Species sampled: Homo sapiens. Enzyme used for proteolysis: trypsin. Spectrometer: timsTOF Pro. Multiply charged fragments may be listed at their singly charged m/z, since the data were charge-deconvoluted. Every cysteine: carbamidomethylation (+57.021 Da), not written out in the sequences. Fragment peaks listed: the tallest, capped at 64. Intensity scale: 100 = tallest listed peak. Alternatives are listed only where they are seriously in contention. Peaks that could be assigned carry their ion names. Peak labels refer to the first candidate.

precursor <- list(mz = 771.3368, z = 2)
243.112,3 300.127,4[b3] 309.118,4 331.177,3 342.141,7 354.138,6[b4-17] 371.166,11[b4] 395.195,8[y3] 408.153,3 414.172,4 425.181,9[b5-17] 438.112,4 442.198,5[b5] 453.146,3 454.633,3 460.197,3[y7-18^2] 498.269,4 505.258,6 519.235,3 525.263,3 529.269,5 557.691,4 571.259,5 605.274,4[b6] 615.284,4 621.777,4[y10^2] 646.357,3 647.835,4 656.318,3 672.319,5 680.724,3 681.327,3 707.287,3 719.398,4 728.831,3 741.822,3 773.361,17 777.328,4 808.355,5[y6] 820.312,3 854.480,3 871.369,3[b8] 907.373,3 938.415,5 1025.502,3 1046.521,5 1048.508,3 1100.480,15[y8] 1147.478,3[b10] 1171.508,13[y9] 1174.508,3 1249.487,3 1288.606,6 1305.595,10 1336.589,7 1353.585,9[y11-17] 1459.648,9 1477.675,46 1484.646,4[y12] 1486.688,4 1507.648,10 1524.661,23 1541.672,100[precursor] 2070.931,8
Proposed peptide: GNQAAYEHFETM[Oxidation]K 99%
Modifications: oxidation on M12
Matched intensity: 43%
Bond coverage: 8 of 12
Precursor neutral mass: 1540.659 Da
Cleavage: one end was not made by the enzyme